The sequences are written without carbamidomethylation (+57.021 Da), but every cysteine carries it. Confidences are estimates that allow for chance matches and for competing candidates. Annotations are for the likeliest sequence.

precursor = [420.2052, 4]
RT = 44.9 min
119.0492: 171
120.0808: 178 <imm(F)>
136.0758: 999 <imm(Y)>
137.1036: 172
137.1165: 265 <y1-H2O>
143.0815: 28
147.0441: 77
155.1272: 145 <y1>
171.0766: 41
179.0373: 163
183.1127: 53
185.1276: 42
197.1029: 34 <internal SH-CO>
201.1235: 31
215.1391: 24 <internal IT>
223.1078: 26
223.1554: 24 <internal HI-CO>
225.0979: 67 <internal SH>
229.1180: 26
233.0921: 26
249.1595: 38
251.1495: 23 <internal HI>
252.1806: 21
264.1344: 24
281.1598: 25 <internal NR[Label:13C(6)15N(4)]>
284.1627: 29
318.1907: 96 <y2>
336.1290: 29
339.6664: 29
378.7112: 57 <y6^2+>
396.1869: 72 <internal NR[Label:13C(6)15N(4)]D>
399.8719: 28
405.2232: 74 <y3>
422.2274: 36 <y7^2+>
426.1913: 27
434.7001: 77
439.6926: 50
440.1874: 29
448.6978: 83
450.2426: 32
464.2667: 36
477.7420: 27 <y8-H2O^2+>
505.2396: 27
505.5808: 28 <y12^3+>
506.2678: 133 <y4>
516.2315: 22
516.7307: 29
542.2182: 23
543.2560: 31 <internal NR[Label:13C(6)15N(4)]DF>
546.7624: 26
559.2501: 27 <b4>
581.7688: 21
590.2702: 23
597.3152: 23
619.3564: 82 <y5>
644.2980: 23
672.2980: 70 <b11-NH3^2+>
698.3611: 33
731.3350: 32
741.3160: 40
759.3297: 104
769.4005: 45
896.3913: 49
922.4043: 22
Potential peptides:
1. YNR[Label:13C(6)15N(4)]DFESHITSYK[Label:13C(6)15N(2)]	99%
Modifications: a heavy SILAC label on R3 and a heavy SILAC label on K13
Calculated mass: 1676.7914 Da
Precursor error: +0.2 ppm
Backbone bonds with an ion: 9 of 12
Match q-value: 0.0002
Order not fixed by the main ion series: N2-D4, F5-E6

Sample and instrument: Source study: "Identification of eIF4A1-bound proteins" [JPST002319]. The sample is from Homo sapiens. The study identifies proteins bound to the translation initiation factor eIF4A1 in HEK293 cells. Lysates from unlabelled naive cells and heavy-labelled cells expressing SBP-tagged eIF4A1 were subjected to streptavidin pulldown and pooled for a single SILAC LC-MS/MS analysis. The protease here was trypsin. Run on Q Exactive.